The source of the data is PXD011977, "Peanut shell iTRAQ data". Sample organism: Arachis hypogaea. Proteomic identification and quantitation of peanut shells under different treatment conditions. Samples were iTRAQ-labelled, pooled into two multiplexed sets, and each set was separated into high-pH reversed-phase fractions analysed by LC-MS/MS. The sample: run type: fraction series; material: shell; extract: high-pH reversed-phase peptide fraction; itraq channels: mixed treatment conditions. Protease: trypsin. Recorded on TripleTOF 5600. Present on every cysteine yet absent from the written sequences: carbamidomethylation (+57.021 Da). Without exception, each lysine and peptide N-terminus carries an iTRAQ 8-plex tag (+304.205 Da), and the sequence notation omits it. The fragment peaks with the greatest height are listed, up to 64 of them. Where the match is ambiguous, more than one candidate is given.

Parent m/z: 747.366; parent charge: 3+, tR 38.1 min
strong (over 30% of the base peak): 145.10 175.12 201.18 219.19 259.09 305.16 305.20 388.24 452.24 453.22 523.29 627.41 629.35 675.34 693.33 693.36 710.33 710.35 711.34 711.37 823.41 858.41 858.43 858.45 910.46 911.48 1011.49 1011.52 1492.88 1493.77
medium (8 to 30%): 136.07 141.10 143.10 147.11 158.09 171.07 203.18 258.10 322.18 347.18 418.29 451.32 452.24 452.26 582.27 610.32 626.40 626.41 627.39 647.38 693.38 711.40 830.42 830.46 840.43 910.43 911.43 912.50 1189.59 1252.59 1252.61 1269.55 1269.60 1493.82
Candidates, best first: {"MSSTFIGNSTSIQEMFR": 0.75, "M[Oxidation]ASTFIGNSTSIQEMFR": 0.15}
The evidence is split between these peptides.
Fragment assignments, taking the likeliest candidate:
y1-NH3: 158.09
y1: 175.12
y2-NH3: 305.16
y2: 322.18
y3: 453.22
b2: 523.29
y4: 582.27
b3: 610.32
b4-H2O: 693.36
y5: 710.33
b4: 711.37
y6: 823.41
b5-H2O: 840.43
b5: 858.43
y7: 910.46
y8: 1011.49
y11-NH3: 1252.59
y11: 1269.60